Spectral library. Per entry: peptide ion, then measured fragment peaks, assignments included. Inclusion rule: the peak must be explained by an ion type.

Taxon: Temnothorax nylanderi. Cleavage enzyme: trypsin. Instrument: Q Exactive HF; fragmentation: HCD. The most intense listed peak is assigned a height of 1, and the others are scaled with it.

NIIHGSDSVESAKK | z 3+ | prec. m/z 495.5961
[200.140]=1.00 a2; [228.135]=0.20 b2; [272.657]=0.12 y5-H2O²⁺; [275.209]=0.21 y2; [322.193]=0.09 y6-H2O²⁺; [346.246]=0.09 y3; [397.148]=0.10 int. HGSD; [433.276]=0.30 y4; [544.312]=0.12 y5-H2O; [562.317]=0.54 y5
[563.770]=0.07 y11-H2O²⁺; [572.783]=0.34 y11²⁺; [629.329]=0.09 y12²⁺; [661.388]=0.09 y6; [720.329]=0.10 b7-NH3; [737.358]=0.09 b7; [806.382]=0.18 b8-H2O; [824.385]=0.15 b8; [1007.506]=0.28 y10
Probability: 99%